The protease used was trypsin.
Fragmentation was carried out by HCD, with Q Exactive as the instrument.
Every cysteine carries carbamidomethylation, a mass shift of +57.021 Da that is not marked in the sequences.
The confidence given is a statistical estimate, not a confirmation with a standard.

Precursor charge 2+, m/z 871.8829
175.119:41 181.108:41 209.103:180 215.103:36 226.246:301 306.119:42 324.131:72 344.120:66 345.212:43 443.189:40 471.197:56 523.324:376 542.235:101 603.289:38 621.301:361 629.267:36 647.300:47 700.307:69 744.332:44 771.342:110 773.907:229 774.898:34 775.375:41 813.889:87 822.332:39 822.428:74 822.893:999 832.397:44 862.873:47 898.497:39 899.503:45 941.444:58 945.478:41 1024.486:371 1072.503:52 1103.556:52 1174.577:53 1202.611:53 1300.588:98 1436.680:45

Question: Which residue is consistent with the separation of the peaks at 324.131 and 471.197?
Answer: The residue mass of phenylalanine (F) is 147.068, which matches the gap of 147.066.

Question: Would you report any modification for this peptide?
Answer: The answer is yes: phosphorylation on T11 and phosphorylation on S15.

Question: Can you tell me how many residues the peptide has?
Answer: A total of 16 residues.

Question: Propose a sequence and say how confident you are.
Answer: HADFASAAVAT[+79.9663]PPIS[+79.9663]K [99%]

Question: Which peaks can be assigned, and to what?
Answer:
| m/z | ion |
|---|---|
| 822.893 | precursor-H3PO4^2 |
| 523.324 | y5-H3PO4 |
| 1024.486 | b11-H3PO4 |
| 621.301 | y5 |
| 209.103 | b2 |
| 771.342 | b8 |
| 542.235 | b5 |
| 324.131 | b3 |
| 700.307 | b7 |
| 941.444 | b10 |
| 471.197 | b4 |
| 1174.577 | y12-H3PO4 |
| 1103.556 | y11-H3PO4 |
| 862.873 | precursor-H2O^2 |
| 1436.680 | y14-H3PO4 |
| 306.119 | b3-H2O |
| 775.375 | y7-H3PO4 |
| 945.478 | y9-H3PO4 |
| 181.108 | a2 |
| 603.289 | y5-H2O |
| 629.267 | b6 |

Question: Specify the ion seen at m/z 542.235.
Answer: The signal at m/z 542.235 corresponds to b5, namely the first 5 residues (HADFA), charge 1+.

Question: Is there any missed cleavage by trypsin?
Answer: None present.

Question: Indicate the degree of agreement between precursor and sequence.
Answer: With a calculated m/z of 871.8812, the error comes to +2.0 ppm.

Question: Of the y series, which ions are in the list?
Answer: y5.